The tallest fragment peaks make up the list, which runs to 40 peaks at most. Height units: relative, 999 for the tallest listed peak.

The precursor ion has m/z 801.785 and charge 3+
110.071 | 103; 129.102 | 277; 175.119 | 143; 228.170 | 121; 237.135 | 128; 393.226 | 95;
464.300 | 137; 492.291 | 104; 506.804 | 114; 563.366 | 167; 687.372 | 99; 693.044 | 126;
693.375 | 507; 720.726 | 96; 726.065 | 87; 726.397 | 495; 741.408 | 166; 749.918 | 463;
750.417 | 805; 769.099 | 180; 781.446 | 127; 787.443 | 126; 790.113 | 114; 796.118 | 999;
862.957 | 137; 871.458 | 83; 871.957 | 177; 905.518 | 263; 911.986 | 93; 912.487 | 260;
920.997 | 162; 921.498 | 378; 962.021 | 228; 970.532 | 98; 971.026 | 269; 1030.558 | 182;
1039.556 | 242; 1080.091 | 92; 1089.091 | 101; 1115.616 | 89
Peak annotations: 175.119 y(1), 506.804 y(8)++, 749.918 y(13)++, 871.458 y(16)++, 920.997 y(17)++, 970.532 y(18)++, 693.044 y(19)+++, 726.065 y(20)+++, 228.170 b(2), 464.300 b(4), 563.366 b(5), 905.518 b(9), 726.397 y(6)-NH3, 741.408 y(13)-NH3++, 862.957 y(16)-NH3++, 911.986 y(17)-H2O++, 912.487 y(17)-NH3++, 962.021 y(18)-NH3++, 1030.558 y(19)-NH3++, 1080.091 y(20)-NH3++, 687.372 b(14)-H2O++, 796.118 prec-NH3+++, 237.135 VH internal, 393.226 HVVG internal, 110.071 Imm-H, 750.417 y(13)++ 13C
Top candidate: VKVHVVGADGTGRDRIPAWITR, 90%
Modified residues: none | Elemental formula: C106H175N35O29 | Calculated monoisotopic mass: 2402.3295 Da | Intensity explained: 68% | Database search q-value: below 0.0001 | From protein: 1,4-alpha-glucan branching enzyme (Amuc_1751, B2UML3) | Position in protein: 116-137 | Taxon: Akkermansia muciniphila | Stretches of unproven order: V1-K2, G7-D9, G10-D14, R15-T21

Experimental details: Material from Akkermansia muciniphila ATCC BAA-835 was analysed. Recorded for this sample: strain: MucT (ATCC BAA-835); material: cells; medium: basal medium; treatment: vehicle control; time: 21 h. Proteolysis was carried out with trypsin. The spectra come from Orbitrap Exploris 480, and fragmentation was by HCD.